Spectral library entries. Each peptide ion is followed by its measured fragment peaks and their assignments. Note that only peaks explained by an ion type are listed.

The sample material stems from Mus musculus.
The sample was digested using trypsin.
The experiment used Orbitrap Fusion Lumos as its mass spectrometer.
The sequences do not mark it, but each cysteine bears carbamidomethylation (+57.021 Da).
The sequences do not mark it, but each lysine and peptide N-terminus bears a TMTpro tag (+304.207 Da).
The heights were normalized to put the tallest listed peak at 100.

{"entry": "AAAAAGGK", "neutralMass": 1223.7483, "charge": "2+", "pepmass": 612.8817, "peak_list": {"305.214": [63, "intact tag"], "348.257": [50, "a1"], "354.223": [5, "y5++"], "376.251": [98, "b1"], "419.293": [12, "a2"], "447.288": [100, "b2"], "451.320": [26, "y1"], "490.331": [14, "a3"], "508.341": [54, "y2"], "518.325": [90, "b3"], "561.368": [11, "a4"], "589.362": [62, "b4"], "619.373": [17, "y4-NH3"], "636.399": [27, "y4"], "689.425": [9, "a6"], "707.436": [32, "y5"], "717.421": [28, "b6"], "761.452": [4, "y6-NH3"], "774.443": [11, "b7"], "778.473": [17, "y6"], "849.510": [26, "y7"]}}
ID confidence: 99%

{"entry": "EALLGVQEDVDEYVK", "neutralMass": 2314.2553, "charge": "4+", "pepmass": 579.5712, "peak_list": {"136.076": [54, "imm(Y)"], "187.108": [6, "int(DV-CO)"], "215.102": [5, "int(DV)"], "245.077": [12, "int(ED)"], "258.108": [5, "int(QE)"], "305.214": [27, "intact tag"], "355.124": [7, "int(QED-H2O)"], "373.135": [8, "int(QED)"], "406.262": [6, "a1"], "434.256": [22, "b1"], "451.320": [100, "y1"], "477.299": [6, "a2"], "505.294": [46, "b2"], "550.388": [29, "y2"], "590.383": [8, "a3"], "618.378": [66, "b3"], "713.451": [6, "y3"], "731.462": [22, "b4"], "788.483": [54, "b5"], "887.551": [17, "b6"]}}
ID confidence: 99%

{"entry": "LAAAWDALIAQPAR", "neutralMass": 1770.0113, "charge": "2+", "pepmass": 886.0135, "peak_list": {"159.091": [10, "imm(W)"], "175.118": [38, "y1"], "305.214": [58, "intact tag"], "326.182": [29, "y3-NH3"], "343.208": [17, "y3"], "390.303": [43, "a1"], "418.298": [100, "b1"], "489.335": [54, "b2"], "560.372": [42, "b3"], "631.409": [47, "b4"], "839.508": [89, "y8"], "932.516": [11, "b6"], "954.534": [10, "y9"], "955.540": [10, "y9 isotope"], "1003.552": [18, "b7"], "1116.636": [23, "b8"], "1140.615": [38, "y10"], "1211.651": [53, "y11"], "1282.688": [47, "y12"]}}
ID confidence: 99%